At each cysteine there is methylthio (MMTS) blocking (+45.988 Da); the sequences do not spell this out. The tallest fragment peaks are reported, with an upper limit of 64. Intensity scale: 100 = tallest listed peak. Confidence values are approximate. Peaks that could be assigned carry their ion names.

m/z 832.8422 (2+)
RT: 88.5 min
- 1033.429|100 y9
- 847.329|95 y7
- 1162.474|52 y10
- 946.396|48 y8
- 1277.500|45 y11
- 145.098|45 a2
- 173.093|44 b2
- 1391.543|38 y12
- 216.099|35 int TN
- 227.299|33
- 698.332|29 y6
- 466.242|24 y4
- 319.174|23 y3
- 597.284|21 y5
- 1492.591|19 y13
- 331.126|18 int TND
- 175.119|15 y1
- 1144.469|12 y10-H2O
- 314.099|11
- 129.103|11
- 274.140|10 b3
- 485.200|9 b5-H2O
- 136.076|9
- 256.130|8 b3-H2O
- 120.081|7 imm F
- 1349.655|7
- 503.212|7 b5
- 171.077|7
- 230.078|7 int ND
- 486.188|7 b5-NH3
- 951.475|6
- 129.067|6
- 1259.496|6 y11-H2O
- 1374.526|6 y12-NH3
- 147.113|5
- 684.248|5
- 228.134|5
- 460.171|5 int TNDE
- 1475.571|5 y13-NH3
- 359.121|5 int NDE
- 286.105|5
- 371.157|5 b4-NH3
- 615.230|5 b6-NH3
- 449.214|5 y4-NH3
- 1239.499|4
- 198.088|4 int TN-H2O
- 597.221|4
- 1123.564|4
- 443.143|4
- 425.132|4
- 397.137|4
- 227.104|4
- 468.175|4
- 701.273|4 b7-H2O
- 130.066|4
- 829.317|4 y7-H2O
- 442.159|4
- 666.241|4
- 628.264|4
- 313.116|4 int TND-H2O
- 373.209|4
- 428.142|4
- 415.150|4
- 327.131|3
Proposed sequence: TATNDESVCTMFGSR, probability 0.99
PTMs: only the fixed ones
Formula: C65H105N19O26S3
Error: +3.5 ppm
Share of listed intensity explained: 82%
Backbone bonds with an ion: 12 of 14
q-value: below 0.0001
Observed mass: 1663.670 Da
Order not shown by the fragments: T1-A2, G13-S14

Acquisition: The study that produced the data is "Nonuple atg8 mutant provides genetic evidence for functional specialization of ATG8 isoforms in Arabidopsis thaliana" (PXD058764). The sample was obtained from Arabidopsis thaliana. The study tests whether the nine ATG8 isoforms of Arabidopsis thaliana have specialised functions, using a nonuple atg8 mutant complemented with single isoforms. Proximity labelling proteomics (TurboID fused to ATG8A or ATG8H, with TurboID alone as control) in seedlings under nitrogen starvation or control medium identifies isoform-specific interactors. The sample: strain: Col-0; material: seedlings, 7-day-old; extract: streptavidin pull-down of biotinylated proteins, on-bead trypsin digest. The digestion used trypsin. The fragmentation method was HCD, and the measurements were made on Orbitrap Exploris 480.